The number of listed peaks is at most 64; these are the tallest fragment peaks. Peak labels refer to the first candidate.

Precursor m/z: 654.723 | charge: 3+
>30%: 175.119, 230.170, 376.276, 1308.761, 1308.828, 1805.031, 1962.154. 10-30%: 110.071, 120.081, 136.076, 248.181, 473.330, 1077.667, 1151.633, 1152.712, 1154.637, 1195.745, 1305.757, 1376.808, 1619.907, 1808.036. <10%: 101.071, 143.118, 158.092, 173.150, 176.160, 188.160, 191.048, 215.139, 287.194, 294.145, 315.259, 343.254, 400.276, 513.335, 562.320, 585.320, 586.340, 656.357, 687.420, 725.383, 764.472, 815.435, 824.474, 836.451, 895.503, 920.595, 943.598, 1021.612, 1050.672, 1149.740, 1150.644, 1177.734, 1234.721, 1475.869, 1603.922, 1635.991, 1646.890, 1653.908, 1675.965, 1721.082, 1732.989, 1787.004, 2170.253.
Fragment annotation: Imm-Q (101.071), Imm-Y (136.076), y1-NH3 (158.092), y1 (175.119), whole tag (230.170), a1 (315.259), b1 (343.254), b4 (586.340), b5 (943.598), b7 (1234.721), b8 (1305.757), b10 (1475.869), b11 (1603.922), y13 (1619.907), prec (1962.154)
Peptide call: (tmt)-LAGDK(tmt)YQAAVQALR
Reliability: secure, 98%
Modifications: a TMT 6/10/11-plex tag on the N-terminus and a TMT 6/10/11-plex tag on K5
Monoisotopic mass: 1961.1464 Da
Intensity explained: 30%
Protein: Serine hydroxymethyltransferase, cytosolic (SHMT1, P34896)
Location: 452-465
Protein's organism: Homo sapiens
Neutral mass: 1961.147 Da
Stretches of unproven order: A2-D4, Y6-Q7, A9-V10, A12-L13

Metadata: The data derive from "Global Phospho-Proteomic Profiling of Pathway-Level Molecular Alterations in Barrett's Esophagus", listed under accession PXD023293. Material from Homo sapiens was analysed. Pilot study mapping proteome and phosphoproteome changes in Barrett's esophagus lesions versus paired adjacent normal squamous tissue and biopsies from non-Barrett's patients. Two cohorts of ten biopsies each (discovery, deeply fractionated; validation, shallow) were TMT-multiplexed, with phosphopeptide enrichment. The sample: material: esophageal biopsy; multiplexed: Barrett's esophagus, paired adjacent normal and non-Barrett's control biopsies. Proteins were proteolysed with trypsin. The measurements were made on Q Exactive HF-X. Multiply charged fragments may be listed at their singly charged m/z, since the data were charge-deconvoluted.